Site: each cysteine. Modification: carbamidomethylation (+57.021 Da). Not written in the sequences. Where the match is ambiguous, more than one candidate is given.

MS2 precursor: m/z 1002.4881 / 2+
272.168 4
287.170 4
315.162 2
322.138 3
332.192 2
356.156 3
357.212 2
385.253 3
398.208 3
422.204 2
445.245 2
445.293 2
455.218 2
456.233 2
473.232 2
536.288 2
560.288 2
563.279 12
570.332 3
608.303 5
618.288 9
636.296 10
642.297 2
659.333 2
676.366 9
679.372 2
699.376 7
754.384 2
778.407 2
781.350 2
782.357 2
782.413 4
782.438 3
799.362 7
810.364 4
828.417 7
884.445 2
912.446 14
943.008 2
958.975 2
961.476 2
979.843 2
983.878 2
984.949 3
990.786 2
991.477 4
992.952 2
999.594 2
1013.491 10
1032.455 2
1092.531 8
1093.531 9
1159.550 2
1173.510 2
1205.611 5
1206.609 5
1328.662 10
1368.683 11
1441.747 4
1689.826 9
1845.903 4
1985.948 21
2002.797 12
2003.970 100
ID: SAGVTGYYITYEEAGGIPR
Posterior probability: 99%
Runners-up: none in contention
Calculated mass: 2002.9636 Da
Intensity explained: 66%
Cleavages seen: 13 of 18
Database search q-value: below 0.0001
Precursor neutral mass: 2002.962 Da
Order taken from the database: G3-V4, T5-G6, A14-G16, P18-R19
Peak labels: y2 = 272.168, a4 = 287.170, b4 = 315.162, TGY internal = 322.138, y3 = 385.253, b5-H2O = 398.208, b6-H2O = 455.218, b6 = 473.232, y6 = 570.332, a7 = 608.303, b7-H2O = 618.288, b7 = 636.296, y7 = 699.376, b8-H2O = 781.350, b8 = 799.362, y8 = 828.417, a9 = 884.445, b9 = 912.446, y18++ = 958.975, y9 = 991.477, b10 = 1013.491, y10 = 1092.531, y10 13C = 1093.531, y11 = 1205.611, y11 13C = 1206.609, y12 = 1368.683, y15 = 1689.826, y17 = 1845.903, parent = 2003.970

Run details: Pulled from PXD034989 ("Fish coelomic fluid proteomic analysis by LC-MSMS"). The proteins underwent trypsin digestion. Instrument: timsTOF Pro.